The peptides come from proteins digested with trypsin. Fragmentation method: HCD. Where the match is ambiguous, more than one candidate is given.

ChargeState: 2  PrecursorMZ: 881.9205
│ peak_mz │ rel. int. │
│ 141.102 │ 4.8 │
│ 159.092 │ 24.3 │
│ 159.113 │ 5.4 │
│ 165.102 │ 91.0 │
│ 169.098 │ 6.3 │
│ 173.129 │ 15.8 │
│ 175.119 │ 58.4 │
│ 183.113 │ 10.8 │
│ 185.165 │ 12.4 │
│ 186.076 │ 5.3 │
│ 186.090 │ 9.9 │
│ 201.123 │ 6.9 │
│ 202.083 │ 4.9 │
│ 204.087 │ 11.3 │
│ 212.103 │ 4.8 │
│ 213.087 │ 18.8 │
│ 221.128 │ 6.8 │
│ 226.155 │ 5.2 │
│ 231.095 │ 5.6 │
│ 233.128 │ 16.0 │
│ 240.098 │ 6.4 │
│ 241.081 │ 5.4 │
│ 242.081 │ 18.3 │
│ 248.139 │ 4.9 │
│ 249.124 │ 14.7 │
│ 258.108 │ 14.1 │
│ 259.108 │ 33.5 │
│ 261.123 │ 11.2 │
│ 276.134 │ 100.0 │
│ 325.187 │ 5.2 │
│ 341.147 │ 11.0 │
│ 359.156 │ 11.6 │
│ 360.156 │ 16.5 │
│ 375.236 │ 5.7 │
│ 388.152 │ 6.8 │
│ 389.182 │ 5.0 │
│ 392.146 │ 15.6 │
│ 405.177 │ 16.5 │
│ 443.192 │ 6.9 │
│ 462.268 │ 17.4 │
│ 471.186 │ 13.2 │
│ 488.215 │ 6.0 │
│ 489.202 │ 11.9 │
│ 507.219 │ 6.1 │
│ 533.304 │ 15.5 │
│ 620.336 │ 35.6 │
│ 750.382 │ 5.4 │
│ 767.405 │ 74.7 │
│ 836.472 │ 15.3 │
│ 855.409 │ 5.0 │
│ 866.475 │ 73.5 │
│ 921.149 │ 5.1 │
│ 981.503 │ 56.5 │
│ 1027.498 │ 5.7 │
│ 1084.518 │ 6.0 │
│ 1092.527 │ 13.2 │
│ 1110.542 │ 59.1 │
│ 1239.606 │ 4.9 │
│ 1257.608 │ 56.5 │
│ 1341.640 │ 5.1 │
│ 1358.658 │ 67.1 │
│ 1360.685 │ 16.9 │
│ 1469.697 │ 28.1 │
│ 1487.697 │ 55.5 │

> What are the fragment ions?
| m/z | ion |
|---|---|
| 175.119 | y1 |
| 375.236 | y3 |
| 462.268 | y4 |
| 533.304 | y5 |
| 620.336 | y6 |
| 767.405 | y7 |
| 866.475 | y8 |
| 981.503 | y9 |
| 1110.542 | y10 |
| 1257.608 | y11 |
| 1358.658 | y12 |
| 1487.697 | y13 |
| 276.134 | b2 |
| 405.177 | b3 |
| 750.382 | y7-NH3 |
| 1092.527 | y10-H2O |
| 1239.606 | y11-H2O |
| 1341.640 | y12-NH3 |
| 1469.697 | y13-H2O |
| 259.108 | b2-NH3 |
| 388.152 | b3-NH3 |
| 488.215 | b4-H2O |
| 489.202 | b4-NH3 |
| 248.139 | a2 |
| 173.129 | internal SL-CO |
| 183.113 | internal SL-H2O |
| 201.123 | internal SL |
| 213.087 | internal ET-H2O |
| 221.128 | internal TF-CO |
| 231.095 | internal ET |
| 240.098 | internal QE-H2O |
| 249.124 | internal TF |
| 258.108 | internal QE |
| 341.147 | internal QET-H2O |
| 359.156 | internal QET |
| 392.146 | internal FED |

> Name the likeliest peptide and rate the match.
FQETFEDVFSASSLR
Confidence: high, 99%

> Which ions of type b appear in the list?
b2 and b3.

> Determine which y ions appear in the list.
y1, y3, y4, y5, y6, y7, y8, y9, y10, y11, y12 and y13.

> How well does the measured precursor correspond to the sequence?
Using the theoretical m/z of 881.9178, one obtains an error of +3.1 ppm.

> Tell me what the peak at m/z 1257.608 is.
m/z 1257.608 = y11; the last 11 residues (FEDVFSASSLR), charge 1+.